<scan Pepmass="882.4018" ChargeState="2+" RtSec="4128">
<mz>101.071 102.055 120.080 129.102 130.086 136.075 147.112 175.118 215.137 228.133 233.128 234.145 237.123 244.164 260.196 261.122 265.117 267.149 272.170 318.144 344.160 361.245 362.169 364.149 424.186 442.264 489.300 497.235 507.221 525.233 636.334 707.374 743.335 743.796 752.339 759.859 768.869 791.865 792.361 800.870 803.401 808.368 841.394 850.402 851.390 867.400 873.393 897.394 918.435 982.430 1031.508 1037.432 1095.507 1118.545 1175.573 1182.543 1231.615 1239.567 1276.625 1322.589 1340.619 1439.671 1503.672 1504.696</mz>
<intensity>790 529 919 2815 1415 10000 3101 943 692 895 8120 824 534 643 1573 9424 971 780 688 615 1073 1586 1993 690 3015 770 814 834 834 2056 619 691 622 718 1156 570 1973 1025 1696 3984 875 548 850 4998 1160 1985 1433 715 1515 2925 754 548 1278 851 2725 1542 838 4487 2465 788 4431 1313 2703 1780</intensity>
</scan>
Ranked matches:
#1 YPYTGSIDC(+57.02)AM(+15.99)QTLK (prob. 99%)
Modified residues: carbamidomethylation on C9 and oxidation on M11 | Calculated mass: 1762.7906 Da | Intensity explained: 84% | Precursor neutral mass: 1762.789 Da | Order not shown by the fragments: none
Fragment matches: 147.11 (y1 +K), 260.20 (y2 +L), 361.25 (y3 +T), 489.30 (y4 +Q), 636.33 (y5 +M(+15.99)), 707.37 (y6 +A), 867.40 (y7 +C(+57.02)), 982.43 (y8 +D), 1095.51 (y9 +I), 1182.54 (y10 +S), 1239.57 (y11 +G), 1340.62 (y12 +T), 1503.67 (y13 +Y), 752.34 (y13²⁺), 800.87 (y14²⁺ +P), 261.12 (b2 +YP), 424.19 (b3 +Y), 525.23 (b4 +T), 897.39 (b8), 129.10 (y1-H2O), 130.09 (y1-NH3), 803.40 (y7-CH4SO), 918.44 (y8-CH4SO), 1118.55 (y10-CH4SO), 1175.57 (y11-CH4SO), 1322.59 (y12-H2O), 1439.67 (y13-CH4SO), 743.34 (y13-H2O²⁺), 768.87 (y14-CH4SO²⁺), 791.87 (y14-H2O²⁺), 792.36 (y14-NH3²⁺), 507.22 (b4-H2O), 233.13 (a2), 497.24 (a4), 850.40 (prec-CH4SO²⁺), 873.39 (prec-H2O²⁺), 215.14 (int TL), 237.12 (int YT-CO), 265.12 (int YT), 344.16 (int PYT-H2O), 362.17 (int PYT), 101.07 (imm. Q), 136.08 (imm. Y)

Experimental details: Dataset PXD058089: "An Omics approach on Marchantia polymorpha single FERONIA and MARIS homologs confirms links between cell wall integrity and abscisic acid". The sample originates from Marchantia polymorpha. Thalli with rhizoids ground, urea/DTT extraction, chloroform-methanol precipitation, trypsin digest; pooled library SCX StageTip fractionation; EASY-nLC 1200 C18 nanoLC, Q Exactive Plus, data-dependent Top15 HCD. The sample: run type: fraction series; material: thallus with rhizoids; pooled conditions: Tak-1, Tak-2, Mpfer-1, Mpmri-1; extract: strong cation exchange fractionation; fraction: SCX fraction 5. Digestion was done with trypsin. Spectra from Q Exactive Plus, fragmentation method HCD.